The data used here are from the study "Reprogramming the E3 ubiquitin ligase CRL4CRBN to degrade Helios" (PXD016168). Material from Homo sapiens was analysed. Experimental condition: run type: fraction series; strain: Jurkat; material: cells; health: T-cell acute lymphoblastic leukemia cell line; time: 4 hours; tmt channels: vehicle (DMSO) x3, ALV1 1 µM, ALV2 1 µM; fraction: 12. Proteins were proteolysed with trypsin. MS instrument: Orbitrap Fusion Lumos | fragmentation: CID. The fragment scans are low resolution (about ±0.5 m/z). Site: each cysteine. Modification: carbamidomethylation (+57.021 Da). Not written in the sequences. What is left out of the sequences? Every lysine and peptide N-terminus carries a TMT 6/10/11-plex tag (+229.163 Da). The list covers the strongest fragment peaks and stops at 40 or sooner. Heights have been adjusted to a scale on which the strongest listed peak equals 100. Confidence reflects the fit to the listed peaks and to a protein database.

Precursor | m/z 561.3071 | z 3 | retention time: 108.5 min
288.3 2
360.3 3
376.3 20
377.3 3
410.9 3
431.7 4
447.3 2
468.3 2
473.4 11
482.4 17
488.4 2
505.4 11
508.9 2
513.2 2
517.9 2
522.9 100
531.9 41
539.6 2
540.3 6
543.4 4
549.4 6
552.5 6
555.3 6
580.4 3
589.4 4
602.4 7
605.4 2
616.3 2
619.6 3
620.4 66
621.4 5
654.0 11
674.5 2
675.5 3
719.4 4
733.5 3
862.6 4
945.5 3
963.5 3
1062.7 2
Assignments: 522.9 = b_7-18^2 | 620.4 = y_3 | 531.9 = b_7^2 | 376.3 = y_1 | 482.4 = b_6^2 | 473.4 = b_6-18^2 | 505.4 = y_2 | 654.0 = b_9^2 | 602.4 = y_3-18 | 621.4 = y_3+i | 719.4 = y_4 | 862.6 = b_5 | 589.4 = b_8^2 | 431.7 = b_5^2 | 733.5 = b_4 | 377.3 = y_1+i | 963.5 = b_6 | 945.5 = b_6-18 | 580.4 = b_8-18^2 | 360.3 = y_4^2 | 410.9 = y_5^2 | 1062.7 = b_7 | 488.4 = y_2-17 | 605.4 = b_3
Rank 1: DFLQETVDEK [very high, 99%]
Molecular formula: C69[13C]8H122N14[15N]2O25
Calculated monoisotopic mass: 1680.8976 Da
Intensity explained: 87%
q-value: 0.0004
Taxon: Homo sapiens
Neutral mass: 1680.899 Da